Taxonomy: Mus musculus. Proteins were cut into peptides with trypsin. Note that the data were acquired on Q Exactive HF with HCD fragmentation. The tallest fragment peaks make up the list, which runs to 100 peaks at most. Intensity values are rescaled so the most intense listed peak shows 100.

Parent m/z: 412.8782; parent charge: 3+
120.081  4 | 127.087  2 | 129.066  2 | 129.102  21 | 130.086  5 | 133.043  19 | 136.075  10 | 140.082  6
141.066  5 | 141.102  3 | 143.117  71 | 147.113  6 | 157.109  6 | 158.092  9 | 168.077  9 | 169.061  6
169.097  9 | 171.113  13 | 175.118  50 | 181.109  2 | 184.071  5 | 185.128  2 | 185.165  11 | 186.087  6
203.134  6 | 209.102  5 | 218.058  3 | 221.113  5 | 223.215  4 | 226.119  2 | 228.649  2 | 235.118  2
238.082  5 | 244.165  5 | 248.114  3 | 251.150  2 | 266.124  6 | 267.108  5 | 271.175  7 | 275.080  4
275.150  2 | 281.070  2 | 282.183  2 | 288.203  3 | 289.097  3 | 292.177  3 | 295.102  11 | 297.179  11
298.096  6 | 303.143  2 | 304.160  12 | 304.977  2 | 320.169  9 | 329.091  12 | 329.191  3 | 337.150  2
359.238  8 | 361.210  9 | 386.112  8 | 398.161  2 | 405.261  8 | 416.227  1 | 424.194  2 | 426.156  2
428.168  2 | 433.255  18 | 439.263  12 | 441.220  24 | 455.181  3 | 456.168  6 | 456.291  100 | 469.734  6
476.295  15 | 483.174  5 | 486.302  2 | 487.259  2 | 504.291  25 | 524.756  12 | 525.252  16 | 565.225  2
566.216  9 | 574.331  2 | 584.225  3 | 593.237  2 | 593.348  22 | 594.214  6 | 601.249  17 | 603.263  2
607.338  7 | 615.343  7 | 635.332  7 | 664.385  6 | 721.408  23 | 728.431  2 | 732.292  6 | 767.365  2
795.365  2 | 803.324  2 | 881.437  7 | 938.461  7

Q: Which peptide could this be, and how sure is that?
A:
1) AVQGC(+57.02)GAHPAIR - 99%

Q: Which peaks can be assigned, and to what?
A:
y1 175.12
y2 288.20
y3 359.24
y4 456.29
y4(2+) 228.65
y5 593.35
y5(2+) 297.18
y6 664.39
y7 721.41
y7(2+) 361.21
y8 881.44
y8(2+) 441.22
y9 938.46
y9(2+) 469.73
b2 171.11
y1-18 157.11
y1-17 158.09
y4-17 439.26
y10-17(2+) 525.25
a2 143.12
a3 271.18
int GA 129.07
int PA-28 141.10
int PA 169.10
int AH-28 181.11
int AI 185.13
int QG 186.09
int AH 209.10
int GC(+57.02) 218.06
int HP 235.12
int GAH 266.12
int GC(+57.02)G 275.08
int PAI 282.18
int C(+57.02)GA 289.10
int C(+57.02)GAH 426.16
imm(C(cam)) 133.04

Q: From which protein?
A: Neurofibromin (Nf1, Q04690), residues 450 to 461.